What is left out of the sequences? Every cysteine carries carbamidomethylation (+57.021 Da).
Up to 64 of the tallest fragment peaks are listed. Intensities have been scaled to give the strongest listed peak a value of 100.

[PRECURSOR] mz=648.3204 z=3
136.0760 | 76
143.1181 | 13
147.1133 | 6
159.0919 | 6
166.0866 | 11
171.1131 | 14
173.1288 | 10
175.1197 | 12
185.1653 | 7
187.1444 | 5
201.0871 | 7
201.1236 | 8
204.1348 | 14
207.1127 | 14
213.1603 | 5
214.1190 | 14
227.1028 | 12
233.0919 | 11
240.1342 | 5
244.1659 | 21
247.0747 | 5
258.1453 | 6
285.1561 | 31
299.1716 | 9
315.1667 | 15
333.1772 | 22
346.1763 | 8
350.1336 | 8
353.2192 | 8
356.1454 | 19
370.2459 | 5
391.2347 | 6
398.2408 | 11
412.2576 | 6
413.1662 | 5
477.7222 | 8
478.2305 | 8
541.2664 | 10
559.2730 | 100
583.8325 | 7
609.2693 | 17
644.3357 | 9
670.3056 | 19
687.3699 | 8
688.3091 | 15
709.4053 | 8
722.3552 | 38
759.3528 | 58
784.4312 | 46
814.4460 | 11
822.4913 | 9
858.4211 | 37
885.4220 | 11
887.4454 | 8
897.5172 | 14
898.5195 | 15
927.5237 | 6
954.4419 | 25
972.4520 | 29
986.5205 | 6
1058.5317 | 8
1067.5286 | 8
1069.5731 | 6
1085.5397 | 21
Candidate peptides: {"KAYDMIYSIVAEPEEGK": "99%"}
Mods: none | Error: -0.0 ppm | Matched intensity: 67% | Bond coverage: 12 of 16 | Protein match: Polyribonucleotide nucleotidyltransferase (pnp, A1B5P9) | Location: 611-627 | Organism: Paracoccus denitrificans | Precursor neutral mass: 1941.939 Da | Order taken from the database: K1-D4, P13-E14
Fragment assignments: 147.1133 is y1, 204.1348 is y2, 333.1772 is y3, 559.2730 is y5, 688.3091 is y6, 759.3528 is y7, 858.4211 is y8, 1058.5317 is y10, 478.2305 is b4, 609.2693 is b5, 722.3552 is b6, 885.4220 is b7, 972.4520 is b8, 1085.5397 is b9, 315.1667 is y3-H2O, 541.2664 is y5-H2O, 670.3056 is y6-H2O, 346.1763 is b3-NH3, 954.4419 is b8-H2O, 477.7222 is b8-H2O(2+), 1067.5286 is b9-H2O, 143.1181 is internal VA-CO, 171.1131 is internal VA, 173.1288 is internal SI-CO, 185.1653 is internal IV-CO, 201.0871 is internal AE, 201.1236 is internal SI, 213.1603 is internal IV, 227.1028 is internal EP, 247.0747 is internal DM, 350.1336 is internal AYD, 356.1454 is internal EPE, 413.1662 is internal PEEG, 136.0760 is imm(Y)
Apparently also in the isolation window: VNAILPGLVAGDR (2+), giving 175.1197 is y1, 214.1190 is b2, 285.1561 is b3, 398.2408 is b4, 784.4312 is y8, 897.5172 is y9

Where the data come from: Sample: Paracoccus denitrificans PD1222. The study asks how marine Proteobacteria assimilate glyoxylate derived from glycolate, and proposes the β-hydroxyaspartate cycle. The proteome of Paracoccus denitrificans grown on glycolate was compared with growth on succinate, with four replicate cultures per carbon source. Sample conditions: strain: PD1222; material: cells; time: mid-exponential phase; extract: SDS lysate, tryptic peptides (SP3). The protease here was trypsin. Spectra from Q Exactive.